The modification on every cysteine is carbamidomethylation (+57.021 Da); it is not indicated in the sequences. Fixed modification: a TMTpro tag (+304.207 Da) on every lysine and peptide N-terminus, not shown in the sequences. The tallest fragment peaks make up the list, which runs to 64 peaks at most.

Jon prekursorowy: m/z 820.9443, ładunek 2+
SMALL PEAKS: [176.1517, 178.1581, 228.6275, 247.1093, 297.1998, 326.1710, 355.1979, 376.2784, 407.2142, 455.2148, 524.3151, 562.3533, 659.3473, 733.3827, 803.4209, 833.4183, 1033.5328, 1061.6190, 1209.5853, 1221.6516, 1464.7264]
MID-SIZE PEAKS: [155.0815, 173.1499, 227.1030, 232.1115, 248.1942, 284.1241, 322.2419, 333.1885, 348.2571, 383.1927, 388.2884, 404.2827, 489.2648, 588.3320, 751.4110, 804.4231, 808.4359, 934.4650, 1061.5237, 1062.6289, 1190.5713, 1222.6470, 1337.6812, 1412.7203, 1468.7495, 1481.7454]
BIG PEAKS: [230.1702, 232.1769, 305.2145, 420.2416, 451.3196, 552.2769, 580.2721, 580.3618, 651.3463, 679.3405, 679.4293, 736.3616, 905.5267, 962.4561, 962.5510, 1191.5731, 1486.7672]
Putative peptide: DCVGPEVEK - 99%
Mass error: +0.2 ppm | Share of listed intensity explained: 64% | Bond coverage: 8 of 8 | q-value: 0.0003 | From protein: Phosphoglycerate kinase 1 (PGK1, P00558) | Position in protein: 98-106 | Measured neutral mass: 1639.874 Da | Order taken from the database: none
Fragment assignments:
- 155.0815: GP internal
- 227.1030: PE internal
- 284.1241: GPE internal
- 305.2145: cleaved tag
- 326.1710: PEV internal
- 383.1927: VGPE internal
- 420.2416: b1
- 451.3196: y1
- 455.2148: PEVE internal
- 552.2769: a2
- 562.3533: y2-18
- 580.2721: b2
- 580.3618: y2
- 651.3463: a3
- 679.3405: b3
- 679.4293: y3
- 736.3616: b4
- 833.4183: b5
- 905.5267: y5
- 934.4650: a6
- 962.4561: b6
- 962.5510: y6
- 1033.5328: a7
- 1061.5237: b7
- 1061.6190: y7
- 1190.5713: b8
- 1221.6516: y8

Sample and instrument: Sample from Homo sapiens. The study profiled the effects of 46 drugs and 8 tool compounds with different levels of liver-injury concern on the secretome of HepaRG hepatocyte-like cells, using TMT-based proteomics. Intracellular thermal proteome profiling was used to link dysregulated mechanisms to extracellular markers. The sample: strain: HepaRG. Cleavage enzyme: trypsin.